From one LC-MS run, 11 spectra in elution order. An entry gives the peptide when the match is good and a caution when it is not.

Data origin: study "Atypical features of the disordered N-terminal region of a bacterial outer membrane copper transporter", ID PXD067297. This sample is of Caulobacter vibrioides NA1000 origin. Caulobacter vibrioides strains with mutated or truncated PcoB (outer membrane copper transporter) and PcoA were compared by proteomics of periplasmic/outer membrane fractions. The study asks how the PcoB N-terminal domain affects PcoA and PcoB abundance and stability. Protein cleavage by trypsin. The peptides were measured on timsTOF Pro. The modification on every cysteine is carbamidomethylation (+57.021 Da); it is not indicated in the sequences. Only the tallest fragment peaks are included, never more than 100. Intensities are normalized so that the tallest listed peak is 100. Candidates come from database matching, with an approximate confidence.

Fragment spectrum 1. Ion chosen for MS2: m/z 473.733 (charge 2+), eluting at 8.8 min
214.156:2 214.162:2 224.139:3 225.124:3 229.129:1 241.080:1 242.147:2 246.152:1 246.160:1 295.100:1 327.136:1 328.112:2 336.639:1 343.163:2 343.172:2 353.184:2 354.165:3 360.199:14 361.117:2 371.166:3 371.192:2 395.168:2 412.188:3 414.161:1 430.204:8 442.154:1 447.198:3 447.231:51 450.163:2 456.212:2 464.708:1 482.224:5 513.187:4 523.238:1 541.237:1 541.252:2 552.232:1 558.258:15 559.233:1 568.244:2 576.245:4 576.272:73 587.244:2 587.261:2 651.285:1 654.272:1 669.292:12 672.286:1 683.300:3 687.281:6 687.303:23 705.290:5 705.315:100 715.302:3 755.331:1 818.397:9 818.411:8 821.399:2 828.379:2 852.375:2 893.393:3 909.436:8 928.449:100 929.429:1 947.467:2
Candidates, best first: {"QLEESNAR": "99%"}
Peak assignments: {"a2": 214.156, "b2-H2O": 224.139, "b2-NH3": 225.124, "y2-NH3": 229.129, "b2": 242.147, "y2": 246.160, "y3-NH3": 343.172, "b3-H2O": 353.184, "b3-NH3": 354.165, "y3": 360.199, "b3": 371.192, "y4-NH3": 430.204, "y4": 447.231, "b4-H2O": 482.224, "y5-H2O": 558.258, "y5": 576.272, "b5": 587.261, "b6-H2O": 683.300, "y6-H2O": 687.303, "y6": 705.315, "b7-NH3": 755.331, "y7": 818.397}

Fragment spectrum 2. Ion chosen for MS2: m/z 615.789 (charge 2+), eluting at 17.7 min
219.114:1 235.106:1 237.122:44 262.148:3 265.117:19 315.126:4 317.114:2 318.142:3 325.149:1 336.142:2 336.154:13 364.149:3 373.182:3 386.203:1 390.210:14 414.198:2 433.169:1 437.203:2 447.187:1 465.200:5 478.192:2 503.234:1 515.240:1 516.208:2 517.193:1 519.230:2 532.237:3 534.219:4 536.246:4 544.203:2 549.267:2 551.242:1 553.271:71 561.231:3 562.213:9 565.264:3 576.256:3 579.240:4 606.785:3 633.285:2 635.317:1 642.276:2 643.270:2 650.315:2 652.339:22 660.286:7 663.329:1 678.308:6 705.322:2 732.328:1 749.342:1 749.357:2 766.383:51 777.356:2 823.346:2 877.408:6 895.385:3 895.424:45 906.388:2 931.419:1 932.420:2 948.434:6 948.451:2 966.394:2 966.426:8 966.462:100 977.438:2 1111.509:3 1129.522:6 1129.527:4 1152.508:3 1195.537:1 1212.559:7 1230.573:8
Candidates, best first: {"TYAENVYQSR": "99%"}
Peak assignments: {"int YA": 235.106, "a2": 237.122, "y2": 262.148, "b2": 265.117, "b3-H2O": 318.142, "b3": 336.154, "int YAE": 364.149, "y3-NH3": 373.182, "y3": 390.210, "int AENV": 414.198, "a4": 437.203, "b4-H2O": 447.187, "b4": 465.200, "int YAEN": 478.192, "y4-NH3": 536.246, "a5": 551.242, "y4": 553.271, "b5-H2O": 561.231, "b5-NH3": 562.213, "y9 2+": 565.264, "b5": 579.240, "precursor-H2O 2+": 606.785, "y5-NH3": 635.317, "a6": 650.315, "y5": 652.339, "b6": 678.308, "y6-NH3": 749.357, "y6": 766.383, "y7-H2O": 877.408, "y7": 895.424, "y8-H2O": 948.451, "y8": 966.462, "y9-H2O": 1111.509, "y9": 1129.527, "precursor": 1230.573}

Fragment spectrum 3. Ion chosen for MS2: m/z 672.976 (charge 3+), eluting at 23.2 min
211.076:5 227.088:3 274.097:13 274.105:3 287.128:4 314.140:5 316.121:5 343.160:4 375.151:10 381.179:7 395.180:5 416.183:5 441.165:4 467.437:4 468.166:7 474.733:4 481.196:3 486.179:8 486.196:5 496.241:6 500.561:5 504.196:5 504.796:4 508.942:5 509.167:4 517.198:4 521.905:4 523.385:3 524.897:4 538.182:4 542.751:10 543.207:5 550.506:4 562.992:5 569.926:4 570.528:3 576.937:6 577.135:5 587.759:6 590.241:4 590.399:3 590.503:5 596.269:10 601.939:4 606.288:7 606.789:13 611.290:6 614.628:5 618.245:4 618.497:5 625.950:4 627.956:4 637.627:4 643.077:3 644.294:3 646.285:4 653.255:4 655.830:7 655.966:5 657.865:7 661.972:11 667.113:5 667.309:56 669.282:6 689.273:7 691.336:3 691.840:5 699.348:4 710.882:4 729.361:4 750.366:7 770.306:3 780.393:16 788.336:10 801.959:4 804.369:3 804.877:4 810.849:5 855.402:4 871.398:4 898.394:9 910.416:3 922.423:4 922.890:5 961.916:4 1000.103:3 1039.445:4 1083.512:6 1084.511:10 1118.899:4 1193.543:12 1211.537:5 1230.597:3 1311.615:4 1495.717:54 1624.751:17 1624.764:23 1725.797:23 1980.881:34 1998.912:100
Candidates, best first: {"TGDTEGGAVQGTYGLNYGEK": "80%", "TGDTEGGAVQGTYLGNYGEK": "10%"}
The order of two neighbouring residues is in doubt.
Peak assignments (first sequence): {"b3": 274.105, "b4": 375.151, "b5-H2O": 486.179, "y4": 496.241, "b5": 504.196, "y10-NH3 2+": 542.751, "b6-H2O": 543.207, "a7": 590.241, "y11-H2O 2+": 606.288, "y11-NH3 2+": 606.789, "b7": 618.245, "y12-H2O 2+": 655.830, "precursor-NH3 3+": 667.309, "b8": 689.273, "y13-H2O 2+": 691.336, "y13-NH3 2+": 691.840, "y7": 780.393, "b9": 788.336, "b10-H2O": 898.394, "y10-H2O": 1083.512, "y10-NH3": 1084.511, "y12-NH3": 1311.615, "y15-H2O": 1495.717, "y16-H2O": 1624.764, "y17-H2O": 1725.797}

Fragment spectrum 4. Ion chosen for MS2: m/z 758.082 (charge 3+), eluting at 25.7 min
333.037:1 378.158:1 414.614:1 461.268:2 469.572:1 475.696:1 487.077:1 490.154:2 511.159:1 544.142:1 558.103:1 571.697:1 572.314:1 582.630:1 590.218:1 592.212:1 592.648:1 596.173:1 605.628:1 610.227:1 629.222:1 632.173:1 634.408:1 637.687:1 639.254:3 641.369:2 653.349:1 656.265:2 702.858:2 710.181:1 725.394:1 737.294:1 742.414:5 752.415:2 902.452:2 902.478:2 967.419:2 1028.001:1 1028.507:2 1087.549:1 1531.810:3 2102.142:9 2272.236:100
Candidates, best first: {"VASGSVVLRPVPAHCTAAGVPAR": "60%", "another sequence or form": "40%"}
Peak assignments: {"y7": 641.369, "y8-NH3": 725.394, "y8": 742.414, "precursor-NH3 3+": 752.415, "y9": 902.452, "y21": 2102.142, "precursor": 2272.236}

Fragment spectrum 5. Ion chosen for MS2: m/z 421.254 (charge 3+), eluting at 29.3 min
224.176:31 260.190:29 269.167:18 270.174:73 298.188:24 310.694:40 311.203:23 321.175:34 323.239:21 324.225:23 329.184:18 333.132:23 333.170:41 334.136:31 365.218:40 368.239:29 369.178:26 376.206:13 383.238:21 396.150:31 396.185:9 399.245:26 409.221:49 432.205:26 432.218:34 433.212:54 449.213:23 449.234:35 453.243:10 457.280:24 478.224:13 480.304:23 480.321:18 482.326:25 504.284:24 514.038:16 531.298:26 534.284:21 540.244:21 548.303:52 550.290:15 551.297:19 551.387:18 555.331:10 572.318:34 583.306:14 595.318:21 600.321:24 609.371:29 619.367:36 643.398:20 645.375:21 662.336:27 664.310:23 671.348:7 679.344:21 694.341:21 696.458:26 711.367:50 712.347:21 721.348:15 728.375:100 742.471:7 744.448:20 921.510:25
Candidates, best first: {"VKIPIYVQSSK": "99%"}
Peak assignments: {"y3": 321.175, "b3-H2O": 323.239, "b3-NH3": 324.225, "y4-NH3": 432.205, "y4": 449.234, "y5": 548.303, "b5": 551.387, "y6-NH3": 694.341, "y6": 711.367, "y8": 921.510}

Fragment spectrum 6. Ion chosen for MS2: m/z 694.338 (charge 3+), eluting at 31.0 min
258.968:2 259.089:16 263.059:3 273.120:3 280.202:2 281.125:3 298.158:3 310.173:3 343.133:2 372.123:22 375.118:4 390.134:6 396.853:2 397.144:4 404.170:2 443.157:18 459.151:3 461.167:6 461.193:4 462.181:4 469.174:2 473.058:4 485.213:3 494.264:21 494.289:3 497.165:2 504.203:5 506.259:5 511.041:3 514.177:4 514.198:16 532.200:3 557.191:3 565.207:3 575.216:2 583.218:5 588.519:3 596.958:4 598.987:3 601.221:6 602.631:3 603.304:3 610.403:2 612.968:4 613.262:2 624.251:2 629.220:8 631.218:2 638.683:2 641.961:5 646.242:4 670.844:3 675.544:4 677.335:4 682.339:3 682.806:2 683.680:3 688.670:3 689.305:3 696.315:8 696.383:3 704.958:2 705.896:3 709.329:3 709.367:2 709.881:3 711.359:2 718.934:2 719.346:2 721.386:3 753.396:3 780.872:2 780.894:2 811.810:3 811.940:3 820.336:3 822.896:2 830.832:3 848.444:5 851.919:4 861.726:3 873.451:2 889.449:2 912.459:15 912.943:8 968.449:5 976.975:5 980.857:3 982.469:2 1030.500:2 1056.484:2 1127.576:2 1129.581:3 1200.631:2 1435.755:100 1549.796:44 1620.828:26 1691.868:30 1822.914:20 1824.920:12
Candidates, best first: {"EEMAANPPLVTYRDPSYK": "90%"}
Peak assignments: {"b2": 259.089, "y2": 310.173, "b3-H2O": 372.123, "b3": 390.134, "b4-H2O": 443.157, "b4": 461.167, "y4": 494.264, "b5-H2O": 514.198, "b5": 532.200, "b6-NH3": 629.220, "b6": 646.242, "precursor-NH3 3+": 688.670, "y12-H2O 2+": 709.367, "y12-NH3 2+": 709.881, "y12": 1435.755, "y13": 1549.796, "y14": 1620.828, "y15": 1691.868, "y16": 1822.914}

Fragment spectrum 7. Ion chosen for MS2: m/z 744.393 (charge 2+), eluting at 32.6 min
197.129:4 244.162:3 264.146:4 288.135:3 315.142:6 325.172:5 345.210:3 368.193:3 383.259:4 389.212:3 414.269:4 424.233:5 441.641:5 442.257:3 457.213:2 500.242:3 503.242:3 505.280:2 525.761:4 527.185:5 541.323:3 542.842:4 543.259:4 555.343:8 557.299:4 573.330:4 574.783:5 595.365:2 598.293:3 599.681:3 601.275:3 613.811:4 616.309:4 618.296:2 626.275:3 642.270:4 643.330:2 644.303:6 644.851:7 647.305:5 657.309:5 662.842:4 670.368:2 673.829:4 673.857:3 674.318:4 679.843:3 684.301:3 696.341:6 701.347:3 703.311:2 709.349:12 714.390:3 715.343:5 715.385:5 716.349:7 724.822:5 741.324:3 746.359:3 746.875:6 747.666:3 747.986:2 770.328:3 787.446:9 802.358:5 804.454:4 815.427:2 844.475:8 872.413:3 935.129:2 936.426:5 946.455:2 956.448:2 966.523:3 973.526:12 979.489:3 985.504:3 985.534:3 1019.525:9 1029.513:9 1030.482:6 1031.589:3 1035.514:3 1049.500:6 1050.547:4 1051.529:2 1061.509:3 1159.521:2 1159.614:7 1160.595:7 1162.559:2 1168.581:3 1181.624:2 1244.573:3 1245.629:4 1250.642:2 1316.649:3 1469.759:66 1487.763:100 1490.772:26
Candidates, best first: {"EAKWEGTIDLTPK": "90%"}
Peak assignments: {"y2": 244.162, "y3": 345.210, "y5": 573.330, "b11-H2O 2+": 613.811, "a5": 616.309, "b5": 644.303, "b6-NH3": 684.301, "y7": 787.446, "b7": 802.358, "y8": 844.475, "y9": 973.526, "b9": 1030.482, "y10": 1159.614, "precursor": 1487.763}

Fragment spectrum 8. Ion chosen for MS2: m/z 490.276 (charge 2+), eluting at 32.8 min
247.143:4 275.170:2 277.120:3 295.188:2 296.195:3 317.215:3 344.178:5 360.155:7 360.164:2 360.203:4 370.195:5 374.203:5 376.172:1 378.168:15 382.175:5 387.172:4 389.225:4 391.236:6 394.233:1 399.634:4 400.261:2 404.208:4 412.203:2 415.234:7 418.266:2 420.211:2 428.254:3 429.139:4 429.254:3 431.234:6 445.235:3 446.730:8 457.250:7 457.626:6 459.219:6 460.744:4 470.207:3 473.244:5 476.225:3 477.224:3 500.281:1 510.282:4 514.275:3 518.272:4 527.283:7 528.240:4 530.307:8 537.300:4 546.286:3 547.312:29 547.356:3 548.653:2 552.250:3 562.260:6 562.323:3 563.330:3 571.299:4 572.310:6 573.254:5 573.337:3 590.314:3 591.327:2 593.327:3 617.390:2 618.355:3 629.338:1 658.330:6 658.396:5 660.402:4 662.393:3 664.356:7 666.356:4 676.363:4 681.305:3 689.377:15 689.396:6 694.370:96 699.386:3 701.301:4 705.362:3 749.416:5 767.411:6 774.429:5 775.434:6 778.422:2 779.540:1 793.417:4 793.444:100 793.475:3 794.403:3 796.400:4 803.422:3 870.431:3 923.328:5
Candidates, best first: {"SVVFETLGK": "99%"}
Peak assignments: {"int VF": 247.143, "int FE": 277.120, "y3": 317.215, "int ETL": 344.178, "int FET-H2O": 360.155, "int FET": 378.168, "y4-H2O": 400.261, "b4-H2O": 415.234, "y4": 418.266, "y5": 547.312, "y6-H2O": 676.363, "y6": 694.370, "y7-H2O": 775.434, "y7": 793.444}

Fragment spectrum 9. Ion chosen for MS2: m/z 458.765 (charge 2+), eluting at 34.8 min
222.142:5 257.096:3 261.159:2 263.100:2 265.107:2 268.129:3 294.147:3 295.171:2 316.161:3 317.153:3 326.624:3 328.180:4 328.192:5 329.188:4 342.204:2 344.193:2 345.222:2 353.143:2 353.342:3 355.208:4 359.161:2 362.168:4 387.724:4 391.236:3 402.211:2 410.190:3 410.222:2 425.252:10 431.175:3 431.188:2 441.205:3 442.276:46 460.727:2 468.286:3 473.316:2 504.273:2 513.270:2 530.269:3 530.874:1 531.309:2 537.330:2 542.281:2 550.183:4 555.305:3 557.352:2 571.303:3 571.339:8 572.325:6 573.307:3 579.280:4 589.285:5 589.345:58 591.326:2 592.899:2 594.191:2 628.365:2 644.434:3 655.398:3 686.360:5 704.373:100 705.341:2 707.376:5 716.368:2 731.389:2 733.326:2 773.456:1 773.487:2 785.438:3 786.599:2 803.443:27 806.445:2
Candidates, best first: {"LVDFPAVR": "99%"}
Peak assignments: {"int DF": 263.100, "y5 2+": 295.171, "b3": 328.192, "y3": 345.222, "int VDF": 362.168, "y4-NH3": 425.252, "y4": 442.276, "y5-NH3": 572.325, "y5": 589.345, "y6-H2O": 686.360, "y6": 704.373, "y7-H2O": 785.438, "y7": 803.443}

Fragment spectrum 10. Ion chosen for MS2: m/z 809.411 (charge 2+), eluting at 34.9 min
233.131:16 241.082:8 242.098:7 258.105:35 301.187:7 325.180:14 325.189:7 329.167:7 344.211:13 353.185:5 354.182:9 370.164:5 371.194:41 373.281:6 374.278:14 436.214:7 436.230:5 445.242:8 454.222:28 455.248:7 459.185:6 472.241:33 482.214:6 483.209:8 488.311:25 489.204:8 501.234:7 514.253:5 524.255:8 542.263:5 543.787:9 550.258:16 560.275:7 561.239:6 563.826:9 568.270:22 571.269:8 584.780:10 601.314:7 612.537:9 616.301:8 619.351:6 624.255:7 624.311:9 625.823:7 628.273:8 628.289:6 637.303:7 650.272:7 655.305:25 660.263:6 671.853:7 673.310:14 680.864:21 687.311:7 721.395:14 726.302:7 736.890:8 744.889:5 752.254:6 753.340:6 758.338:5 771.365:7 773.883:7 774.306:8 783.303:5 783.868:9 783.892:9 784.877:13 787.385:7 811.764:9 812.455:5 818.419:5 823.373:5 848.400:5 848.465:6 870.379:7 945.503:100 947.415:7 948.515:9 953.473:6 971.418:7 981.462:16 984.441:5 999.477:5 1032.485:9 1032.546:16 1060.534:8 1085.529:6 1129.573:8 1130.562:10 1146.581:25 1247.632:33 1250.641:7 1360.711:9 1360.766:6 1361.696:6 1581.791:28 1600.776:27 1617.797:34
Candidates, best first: {"EQLTNSPQTMDLIK": "99%"}
Peak assignments: {"b2-NH3": 241.082, "b2": 258.105, "b3-H2O": 353.185, "b3": 371.194, "y3": 373.281, "b4-H2O": 454.222, "b4": 472.241, "y4": 488.311, "b5-H2O": 568.270, "y5": 619.351, "y11 2+": 624.311, "b6-H2O": 655.305, "y12-H2O 2+": 671.853, "b6": 673.310, "y12 2+": 680.864, "y13 2+": 744.889, "b7-NH3": 753.340, "y7": 848.465, "y8": 945.503, "b9-H2O": 981.462, "b9": 999.477, "y9": 1032.546, "y10-NH3": 1129.573, "y10": 1146.581, "y11": 1247.632, "y12": 1360.711}

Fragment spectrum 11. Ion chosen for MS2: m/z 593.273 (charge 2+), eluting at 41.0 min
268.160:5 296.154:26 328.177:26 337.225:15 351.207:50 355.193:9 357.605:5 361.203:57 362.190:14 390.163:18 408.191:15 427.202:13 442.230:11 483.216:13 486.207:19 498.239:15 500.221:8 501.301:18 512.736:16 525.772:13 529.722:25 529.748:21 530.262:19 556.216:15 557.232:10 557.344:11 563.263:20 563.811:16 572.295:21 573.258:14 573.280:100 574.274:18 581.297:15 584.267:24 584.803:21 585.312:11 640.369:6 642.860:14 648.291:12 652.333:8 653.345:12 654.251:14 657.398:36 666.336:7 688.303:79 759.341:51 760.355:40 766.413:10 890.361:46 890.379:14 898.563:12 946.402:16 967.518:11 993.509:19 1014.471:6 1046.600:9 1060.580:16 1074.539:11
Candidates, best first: {"[-17.0265]-QAIMADPDWR": "99%"}
Peak assignments: {"a3": 268.160, "y2": 361.203, "b4": 427.202, "b5": 498.239, "y4": 573.280, "precursor-H2O 2+": 584.267, "y5": 688.303, "y6": 759.341, "y7": 890.379}